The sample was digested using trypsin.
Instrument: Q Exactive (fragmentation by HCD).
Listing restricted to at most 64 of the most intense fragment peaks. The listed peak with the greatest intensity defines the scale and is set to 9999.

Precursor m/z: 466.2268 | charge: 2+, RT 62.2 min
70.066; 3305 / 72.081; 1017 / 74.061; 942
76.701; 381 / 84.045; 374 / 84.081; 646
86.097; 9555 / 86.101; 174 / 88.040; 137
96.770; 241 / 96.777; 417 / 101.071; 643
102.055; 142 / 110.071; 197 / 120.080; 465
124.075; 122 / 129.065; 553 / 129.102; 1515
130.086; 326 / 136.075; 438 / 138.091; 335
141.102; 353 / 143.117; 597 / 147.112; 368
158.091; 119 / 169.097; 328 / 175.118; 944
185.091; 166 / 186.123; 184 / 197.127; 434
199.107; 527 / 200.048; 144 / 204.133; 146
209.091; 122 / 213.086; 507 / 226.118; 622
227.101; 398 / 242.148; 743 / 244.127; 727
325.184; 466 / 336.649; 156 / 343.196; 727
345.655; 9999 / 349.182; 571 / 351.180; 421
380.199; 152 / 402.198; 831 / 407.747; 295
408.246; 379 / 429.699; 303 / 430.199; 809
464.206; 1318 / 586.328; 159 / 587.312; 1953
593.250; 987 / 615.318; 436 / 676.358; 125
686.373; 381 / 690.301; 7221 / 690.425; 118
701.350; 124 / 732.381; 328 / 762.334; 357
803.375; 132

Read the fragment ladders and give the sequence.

Precursor m/z 466.2268 at 2+ works out to 930.439 Da neutral mass.

Stepping through the y ions from the C-terminus, beginning from water plus a proton (19.018):
y1 175.118: +156.100 = R
y3 349.182: +174.064 = perhaps S + S
y4 464.206: +115.024 = D
y5 593.250: +129.044 = E
y6 690.301: +97.051 = P
Remaining mass between the last y ion and MH+: 241.15 = a gap consistent with L/I + Q

From a start of one proton (1.007), the b ions read from the N-terminal end:
b? 129.065: +128.058 = a gap consistent with Q, or A + G
b? 242.148: +113.083 = L/I

Putting the steps together: <128.058>LPED<174.064>R. This is not a full sequence. L is written for L/I.

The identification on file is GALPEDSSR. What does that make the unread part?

Gap 128.058 -> GA (128.059)
Gap 174.064 -> SS (174.064)
Total: 930.441 Da calculated, 930.439 Da from the precursor.

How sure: almost certain
Assignments:
70.07: P immonium
84.05: E-H2O immonium
86.10: L/I immonium
88.04: D immonium
101.07: a2
102.06: E immonium
129.07: b2
158.09: y1-NH3
175.12: y1
199.11: PE-CO internal
209.09: PE-H2O internal
227.10: PE internal
242.15: b3
336.65: y6-H2O(2+)
345.66: y6(2+)
349.18: y3
402.20: y7(2+)
464.21: y4
593.25: y5
690.30: y6